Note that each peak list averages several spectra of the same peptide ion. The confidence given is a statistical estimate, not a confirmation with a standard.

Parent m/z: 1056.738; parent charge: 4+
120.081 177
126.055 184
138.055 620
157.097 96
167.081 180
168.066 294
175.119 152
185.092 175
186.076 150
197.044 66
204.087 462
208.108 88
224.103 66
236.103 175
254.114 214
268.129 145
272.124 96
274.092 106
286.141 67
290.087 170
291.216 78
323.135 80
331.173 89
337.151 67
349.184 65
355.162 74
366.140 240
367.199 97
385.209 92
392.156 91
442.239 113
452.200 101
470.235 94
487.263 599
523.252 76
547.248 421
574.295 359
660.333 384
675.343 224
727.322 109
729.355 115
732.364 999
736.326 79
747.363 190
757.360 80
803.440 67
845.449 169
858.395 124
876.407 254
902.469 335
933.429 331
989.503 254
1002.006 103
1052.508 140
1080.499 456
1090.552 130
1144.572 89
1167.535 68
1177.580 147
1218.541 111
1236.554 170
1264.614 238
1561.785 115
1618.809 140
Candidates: {"(+144.10)-ADTDLSEGFSS(+79.97)PSSLMSPSTPSSLGPSLSSTSGIGTSPSQR": 0.60, "(+144.10)-ADTDLSEGFSSPSSLMS(+79.97)PSTPSSLGPSLSSTSGIGTSPSQR": 0.20, "(+144.10)-ADTDLSEGFSSPSS(+79.97)LMSPSTPSSLGPSLSSTSGIGTSPSQR": 0.05, "(+144.10)-ADTDLSEGFSSPS(+79.97)SLMSPSTPSSLGPSLSSTSGIGTSPSQR": 0.05}
Fragment matches under the best match:
120.081 → immonium F
157.097 → int. PS-CO
167.081 → int. PS-H2O
175.119 → y_1+
185.092 → int. PS
254.114 → int. PSS-H2O
268.129 → int. PST-H2O
272.124 → int. PSS
286.141 → int. PST
331.173 → b_2+
385.209 → int. PSSL
470.235 → y_4-NH3+
487.263 → y_4+
547.248 → b_4+
574.295 → y_5+
660.333 → b_5+
675.343 → y_6+
729.355 → b_6-H2O+
732.364 → y_7+
747.363 → b_6+
845.449 → y_8+
858.395 → b_7-H2O+
876.407 → b_7+
902.469 → y_9+
933.429 → b_8+
989.503 → y_10+
1002.006 → y_21++
1052.508 → a_9+
1080.499 → b_9+
1090.552 → y_11+
1144.572 → y_24++
1167.535 → b_10+
1177.580 → y_12+
1236.554 → b_11-H3PO4+
1264.614 → y_13+
1561.785 → y_16+
1618.809 → y_17+

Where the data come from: The sample was sourced from Mus musculus. Fragmented by HCD.